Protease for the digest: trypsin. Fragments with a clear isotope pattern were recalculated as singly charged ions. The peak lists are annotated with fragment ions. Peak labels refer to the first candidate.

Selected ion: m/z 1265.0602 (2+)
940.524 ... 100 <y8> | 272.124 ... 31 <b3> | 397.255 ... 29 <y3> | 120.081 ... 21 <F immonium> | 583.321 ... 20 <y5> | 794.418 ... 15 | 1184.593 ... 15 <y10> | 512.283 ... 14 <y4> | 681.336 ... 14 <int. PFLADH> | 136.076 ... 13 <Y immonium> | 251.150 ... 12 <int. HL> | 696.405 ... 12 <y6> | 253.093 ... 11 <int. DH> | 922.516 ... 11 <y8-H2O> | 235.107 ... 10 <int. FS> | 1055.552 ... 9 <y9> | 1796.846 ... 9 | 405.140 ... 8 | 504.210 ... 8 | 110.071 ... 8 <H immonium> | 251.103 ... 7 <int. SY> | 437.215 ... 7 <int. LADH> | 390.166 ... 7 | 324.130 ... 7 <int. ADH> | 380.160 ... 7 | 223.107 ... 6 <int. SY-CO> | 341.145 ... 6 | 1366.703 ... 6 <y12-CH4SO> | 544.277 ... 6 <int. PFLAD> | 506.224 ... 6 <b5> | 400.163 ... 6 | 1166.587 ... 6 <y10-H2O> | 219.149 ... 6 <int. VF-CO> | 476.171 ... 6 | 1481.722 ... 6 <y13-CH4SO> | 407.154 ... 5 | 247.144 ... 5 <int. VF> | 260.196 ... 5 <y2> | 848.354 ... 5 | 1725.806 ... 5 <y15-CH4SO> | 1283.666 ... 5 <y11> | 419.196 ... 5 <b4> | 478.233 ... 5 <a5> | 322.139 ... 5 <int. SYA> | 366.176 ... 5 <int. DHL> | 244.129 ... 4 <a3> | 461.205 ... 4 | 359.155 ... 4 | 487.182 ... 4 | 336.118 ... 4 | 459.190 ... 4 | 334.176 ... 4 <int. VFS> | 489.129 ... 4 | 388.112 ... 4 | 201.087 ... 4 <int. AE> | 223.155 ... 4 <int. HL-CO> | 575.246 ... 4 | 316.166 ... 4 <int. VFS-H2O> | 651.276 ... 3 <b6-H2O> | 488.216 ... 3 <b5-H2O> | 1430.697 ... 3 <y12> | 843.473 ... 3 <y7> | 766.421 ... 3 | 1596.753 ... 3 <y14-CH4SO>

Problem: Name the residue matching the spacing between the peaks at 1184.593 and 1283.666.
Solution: Subtraction gives 99.073, which matches the residue mass of valine (V) (99.068).

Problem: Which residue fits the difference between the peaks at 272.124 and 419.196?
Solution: Observed 147.072, residue mass 147.068, matched to phenylalanine (F).

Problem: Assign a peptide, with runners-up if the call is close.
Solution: GDVFSYAEDDM[+15.9949]VEDPFLADHLK
Match confidence: very strong, 99%
Runners-up: n/a